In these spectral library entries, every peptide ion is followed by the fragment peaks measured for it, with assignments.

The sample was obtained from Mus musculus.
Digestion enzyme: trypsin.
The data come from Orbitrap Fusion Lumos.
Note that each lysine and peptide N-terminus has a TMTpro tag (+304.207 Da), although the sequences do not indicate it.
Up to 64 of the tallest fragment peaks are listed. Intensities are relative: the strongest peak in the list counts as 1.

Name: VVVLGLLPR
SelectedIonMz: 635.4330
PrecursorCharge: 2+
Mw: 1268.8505
Mz: [110.071, 120.081, 136.076, 162.103, 175.119, 178.303, 212.139, 230.170, 232.177, 236.233, 245.775, 255.146, 269.125, 272.172, 280.165, 284.198, 305.215, 308.193, 312.156, 323.226, 350.738, 358.982, 368.229, 376.288, 383.540, 385.256, 386.766, 404.283, 418.300, 451.320, 482.331, 503.352, 518.325, 522.358, 555.361, 564.404, 579.413, 602.420, 607.367, 624.327, 642.345, 668.445, 715.504, 767.513, 772.526, 797.480, 815.490, 827.463, 841.548, 846.466, 866.583, 885.609, 953.490, 965.648, 998.692, 1023.534, 1037.688, 1040.692, 1091.697, 1094.715, 1096.722, 1108.720, 1127.188, 1137.717]
h: [0.22, 0.10, 0.07, 0.05, 0.21, 0.16, 0.05, 0.25, 0.06, 0.05, 0.05, 0.43, 0.05, 0.32, 0.10, 0.06, 0.26, 0.06, 0.08, 0.21, 0.06, 0.05, 0.08, 0.22, 0.06, 0.06, 0.10, 0.63, 0.11, 0.75, 0.06, 0.22, 0.22, 0.09, 0.10, 0.07, 0.08, 0.39, 0.07, 0.07, 0.09, 0.09, 0.31, 0.13, 0.65, 0.12, 0.07, 0.08, 0.06, 0.06, 0.42, 0.36, 0.09, 0.07, 0.15, 0.06, 0.10, 0.20, 0.10, 0.05, 0.07, 1.00, 0.06, 0.13]
ion: [null, null, null, null, "y1", null, null, null, null, null, null, "y2-NH3", null, "y2", null, "int(LGL)", "tag ion", null, null, null, null, null, "y3-NH3", "a1", null, "y3", null, "b1", null, null, null, "b2", null, null, "y5", null, null, "b3", null, null, null, "y6", "b4", "y7", "b5", null, null, null, null, null, "y8", "b6", null, null, "b7", null, null, null, null, null, null, null, null, null]
Assignment confidence: near certain, 99%